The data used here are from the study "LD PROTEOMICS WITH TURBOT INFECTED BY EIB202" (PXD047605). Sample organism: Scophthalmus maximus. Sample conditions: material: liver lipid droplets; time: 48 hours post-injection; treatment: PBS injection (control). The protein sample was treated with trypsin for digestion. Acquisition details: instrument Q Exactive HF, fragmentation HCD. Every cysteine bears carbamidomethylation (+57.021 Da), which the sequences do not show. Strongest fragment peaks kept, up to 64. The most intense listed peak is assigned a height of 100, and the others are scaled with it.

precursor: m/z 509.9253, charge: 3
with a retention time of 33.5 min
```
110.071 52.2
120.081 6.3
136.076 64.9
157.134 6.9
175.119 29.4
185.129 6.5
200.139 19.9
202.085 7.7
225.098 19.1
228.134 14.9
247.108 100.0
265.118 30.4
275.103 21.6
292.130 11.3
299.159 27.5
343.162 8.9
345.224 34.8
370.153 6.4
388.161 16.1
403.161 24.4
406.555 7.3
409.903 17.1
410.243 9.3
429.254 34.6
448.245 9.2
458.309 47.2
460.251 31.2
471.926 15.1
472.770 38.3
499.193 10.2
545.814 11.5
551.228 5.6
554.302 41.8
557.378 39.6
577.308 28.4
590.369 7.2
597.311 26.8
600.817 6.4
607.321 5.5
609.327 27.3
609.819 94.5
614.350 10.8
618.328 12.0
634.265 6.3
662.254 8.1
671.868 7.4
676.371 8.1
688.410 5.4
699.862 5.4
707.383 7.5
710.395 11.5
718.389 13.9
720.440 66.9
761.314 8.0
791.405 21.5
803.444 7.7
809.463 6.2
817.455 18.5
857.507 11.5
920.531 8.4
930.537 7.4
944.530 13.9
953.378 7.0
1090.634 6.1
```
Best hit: EYQYSHYVIGLR
Estimated confidence: near certain, 99%
Runners-up: none close
Error: +1.5 ppm; Backbone bonds with an ion: 10 of 11; Precursor neutral mass: 1526.754 Da; Order not fixed by the main ion series: G10-L11
Ions assigned: 110.071 (Imm-H), 136.076 (Imm-Y), 175.119 (y(1)+), 225.098 (internal SH), 265.118 (a(2)+), 275.103 (b(2)-H2O+), 292.130 (internal YQ), 345.224 (y(3)+), 370.153 (internal YSH-H2O), 388.161 (internal YSH), 403.161 (b(3)-H2O+), 429.254 (y(7)++), 458.309 (y(4)+), 472.770 (y(8)++), 551.228 (internal YSHY), 554.302 (y(9)++), 557.378 (y(5)+), 609.327 (y(10)-H2O++), 609.819 (y(10)-NH3++), 618.328 (y(10)++), 699.862 (y(11)++), 720.440 (y(6)+), 857.507 (y(7)+), 944.530 (y(8)+), 953.378 (b(7)-H2O+)